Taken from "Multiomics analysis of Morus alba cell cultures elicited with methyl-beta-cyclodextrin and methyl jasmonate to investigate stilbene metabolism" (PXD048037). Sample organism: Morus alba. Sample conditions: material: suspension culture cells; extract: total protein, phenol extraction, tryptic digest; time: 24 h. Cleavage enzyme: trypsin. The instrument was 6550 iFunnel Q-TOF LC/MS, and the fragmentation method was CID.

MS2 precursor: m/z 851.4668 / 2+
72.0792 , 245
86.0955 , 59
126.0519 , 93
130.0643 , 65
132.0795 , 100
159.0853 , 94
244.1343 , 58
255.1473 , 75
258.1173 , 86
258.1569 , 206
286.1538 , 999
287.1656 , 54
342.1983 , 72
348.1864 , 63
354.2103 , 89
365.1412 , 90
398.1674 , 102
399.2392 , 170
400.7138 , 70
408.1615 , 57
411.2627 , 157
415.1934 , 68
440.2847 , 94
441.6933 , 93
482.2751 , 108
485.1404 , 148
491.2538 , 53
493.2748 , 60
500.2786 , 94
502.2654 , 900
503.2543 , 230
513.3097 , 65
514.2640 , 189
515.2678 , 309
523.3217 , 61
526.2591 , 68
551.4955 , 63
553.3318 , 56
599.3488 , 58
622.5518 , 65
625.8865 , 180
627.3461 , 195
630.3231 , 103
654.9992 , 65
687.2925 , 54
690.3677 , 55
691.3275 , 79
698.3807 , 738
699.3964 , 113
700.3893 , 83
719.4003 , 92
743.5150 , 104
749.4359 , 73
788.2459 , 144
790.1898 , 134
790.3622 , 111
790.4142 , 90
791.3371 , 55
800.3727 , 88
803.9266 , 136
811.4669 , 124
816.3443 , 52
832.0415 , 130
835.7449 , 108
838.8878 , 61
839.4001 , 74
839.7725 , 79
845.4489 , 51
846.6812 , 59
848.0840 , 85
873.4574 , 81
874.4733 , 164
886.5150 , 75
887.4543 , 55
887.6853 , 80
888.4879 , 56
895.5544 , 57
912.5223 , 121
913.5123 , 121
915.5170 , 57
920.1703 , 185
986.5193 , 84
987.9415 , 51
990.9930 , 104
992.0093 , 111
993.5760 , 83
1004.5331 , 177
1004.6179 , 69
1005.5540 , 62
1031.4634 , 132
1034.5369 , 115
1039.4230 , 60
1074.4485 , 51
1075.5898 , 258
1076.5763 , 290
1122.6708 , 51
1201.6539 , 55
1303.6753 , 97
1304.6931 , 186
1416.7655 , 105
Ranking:
* VWLDIYTLPVPGSGGK	99%
Monoisotopic mass: 1700.9138 Da; Error: +3.1 ppm; Matched intensity: 41%; Source protein: 3-isopropylmalate dehydratase (L484_011268, W9RYX0); Precursor neutral mass: 1700.919 Da; Order not shown by the fragments: V1-W2, P9-V10, P11-G12, S13-K16
What each peak is: 72.08: immonium V; 86.10: immonium L/I; 258.16: a2; 286.15: b2; 342.20: internal LDI; 348.19: y4; 399.24: b3; 415.19: internal WLD; 502.27: y6; 514.26: b4; 599.35: a5; 627.35: b5; 698.38: y8; 700.39: y14-17(2+); 790.41: b6; 811.47: y9; 873.46: b7-18; 912.52: y10; 986.52: b8-18; 1004.53: b8; 1075.59: y11; 1303.68: y13; 1416.77: y14